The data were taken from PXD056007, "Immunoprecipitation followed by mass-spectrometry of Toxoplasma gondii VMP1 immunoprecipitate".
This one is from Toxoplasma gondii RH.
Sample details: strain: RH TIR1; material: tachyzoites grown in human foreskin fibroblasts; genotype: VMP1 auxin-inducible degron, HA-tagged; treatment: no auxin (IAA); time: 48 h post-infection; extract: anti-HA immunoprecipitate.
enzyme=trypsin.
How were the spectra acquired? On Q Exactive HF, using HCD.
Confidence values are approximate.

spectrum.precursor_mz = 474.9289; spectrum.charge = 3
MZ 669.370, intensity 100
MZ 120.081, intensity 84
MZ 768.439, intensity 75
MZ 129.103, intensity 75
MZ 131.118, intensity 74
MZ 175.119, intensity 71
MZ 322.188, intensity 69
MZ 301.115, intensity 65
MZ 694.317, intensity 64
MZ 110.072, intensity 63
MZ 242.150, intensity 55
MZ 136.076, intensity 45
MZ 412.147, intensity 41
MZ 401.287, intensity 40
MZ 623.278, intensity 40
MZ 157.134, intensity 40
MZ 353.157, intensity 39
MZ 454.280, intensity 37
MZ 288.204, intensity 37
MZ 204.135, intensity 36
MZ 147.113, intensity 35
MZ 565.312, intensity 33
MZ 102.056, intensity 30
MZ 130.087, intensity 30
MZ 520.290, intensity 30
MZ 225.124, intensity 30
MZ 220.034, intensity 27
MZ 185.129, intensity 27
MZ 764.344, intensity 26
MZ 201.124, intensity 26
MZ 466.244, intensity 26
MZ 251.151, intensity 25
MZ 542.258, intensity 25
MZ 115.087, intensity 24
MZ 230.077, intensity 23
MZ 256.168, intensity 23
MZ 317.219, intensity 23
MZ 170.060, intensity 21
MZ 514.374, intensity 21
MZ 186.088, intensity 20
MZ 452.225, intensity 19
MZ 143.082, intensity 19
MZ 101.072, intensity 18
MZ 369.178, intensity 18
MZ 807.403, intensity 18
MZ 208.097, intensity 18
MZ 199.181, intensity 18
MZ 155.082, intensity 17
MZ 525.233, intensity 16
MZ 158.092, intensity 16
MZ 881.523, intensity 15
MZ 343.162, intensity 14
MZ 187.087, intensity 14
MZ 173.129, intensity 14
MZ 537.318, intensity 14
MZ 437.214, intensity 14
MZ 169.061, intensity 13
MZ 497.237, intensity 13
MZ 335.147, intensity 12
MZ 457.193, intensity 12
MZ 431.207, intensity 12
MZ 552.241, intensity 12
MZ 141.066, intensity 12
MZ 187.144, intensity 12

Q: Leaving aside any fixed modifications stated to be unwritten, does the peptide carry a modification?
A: No.

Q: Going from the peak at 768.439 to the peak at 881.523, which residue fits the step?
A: The gap equals 113.084 and corresponds to leucine or isoleucine (L/I), which has a residue mass of 113.084.

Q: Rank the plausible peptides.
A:
1. LQANDIVSQHLGK (prob. 99%)

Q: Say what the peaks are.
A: {"101.072": "Imm-Q", "110.072": "Imm-H", "129.103": "y1-H2O", "130.087": "y1-NH3", "147.113": "y1", "204.135": "y2", "225.124": "b2-NH3", "242.150": "b2", "301.115": "int AND", "317.219": "y3", "335.147": "int SQH-H2O", "343.162": "int NDI", "353.157": "int SQH", "452.225": "int VSQH", "454.280": "y4", "466.244": "int SQHL", "525.233": "b5-NH3", "542.258": "b5", "565.312": "y5-NH3", "669.370": "y6", "768.439": "y7", "881.523": "y8"}

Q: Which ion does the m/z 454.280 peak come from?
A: m/z 454.280 = y4; the last 4 residues (HLGK), charge 1+.

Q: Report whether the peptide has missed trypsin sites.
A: Missed cleavages: none.

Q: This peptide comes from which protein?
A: Ribosomal protein RPL7 (TGVEG_314810, B9PIY5), residues 177 to 189; the same sequence is also encoded elsewhere (other genes: 1).

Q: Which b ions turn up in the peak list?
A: b2 and b5.